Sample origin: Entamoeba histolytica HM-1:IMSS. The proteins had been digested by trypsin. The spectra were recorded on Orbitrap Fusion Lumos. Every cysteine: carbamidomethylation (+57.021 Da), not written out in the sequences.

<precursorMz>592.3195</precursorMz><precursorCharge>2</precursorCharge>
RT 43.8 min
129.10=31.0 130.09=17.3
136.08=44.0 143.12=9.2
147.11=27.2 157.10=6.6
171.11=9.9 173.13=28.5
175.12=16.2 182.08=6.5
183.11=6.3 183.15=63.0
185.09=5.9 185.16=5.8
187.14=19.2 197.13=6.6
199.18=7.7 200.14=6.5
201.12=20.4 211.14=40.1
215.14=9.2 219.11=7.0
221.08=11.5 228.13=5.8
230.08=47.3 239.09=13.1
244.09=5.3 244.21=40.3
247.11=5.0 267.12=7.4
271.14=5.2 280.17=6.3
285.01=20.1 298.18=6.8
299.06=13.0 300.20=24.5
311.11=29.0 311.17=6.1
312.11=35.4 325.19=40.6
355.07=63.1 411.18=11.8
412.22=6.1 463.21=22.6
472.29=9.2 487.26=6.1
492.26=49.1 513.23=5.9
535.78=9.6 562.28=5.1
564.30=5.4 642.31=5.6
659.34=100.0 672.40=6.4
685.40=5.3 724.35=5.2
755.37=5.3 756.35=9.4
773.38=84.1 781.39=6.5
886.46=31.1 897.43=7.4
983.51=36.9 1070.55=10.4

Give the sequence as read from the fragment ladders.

The precursor's neutral mass is 1182.624 Da, given m/z 592.3195 and charge 2+.

y series, read from the C-terminus, beginning at water plus a proton (19.018):
y1 147.11: +128.09 = K
y? 463.21: +316.10 = residues left unassigned
y? 562.28: +99.07 = V
y? 659.34: +97.06 = P
y? 773.38: +114.04 = N
y? 886.46: +113.08 = L/I
y? 983.51: +97.05 = P
y? 1070.55: +87.04 = S
Step from the final y ion to the whole peptide (MH+): 113.08 = L/I

Starting from a proton (1.007), the b series reads from the N-terminus:
b2 201.12: +200.11 = a gap that fits L/I + S, or T + V (order open)
b3 298.18: +97.06 = P

That gives LSPLNPV[316.10]K; these steps do not settle the rest. I and L are not distinguished.

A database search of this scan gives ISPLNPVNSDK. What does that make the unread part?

Gap 316.10 -> NSD (316.102)
The whole peptide comes to 1182.624 Da, against 1182.624 measured.

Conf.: 0.99
Assignments:
| m/z | ion |
|---|---|
| 659.34 | y6 |
| 773.38 | y7 |
| 492.26 | y9 2+ |
| 325.19 | internal-PLN |
| 983.51 | y9 |
| 886.46 | y8 |
| 129.10 | y1-H2O |
| 173.13 | a2 |
| 147.11 | y1 |
| 463.21 | y4 |
| 201.12 | b2 |
| 130.09 | y1-NH3 |
| 1070.55 | y10 |
| 535.78 | y10 2+ |
| 756.35 | y7-NH3 |
| 298.18 | b3 |
| 280.17 | b3-H2O |
| 183.11 | b2-H2O |
| 412.22 | internal-SPLN |
| 311.17 | internal-NPV |
| 513.23 | internal-PVNSD |
| 642.31 | y6-NH3 |
| 755.37 | y7-H2O |
| 562.28 | y5 |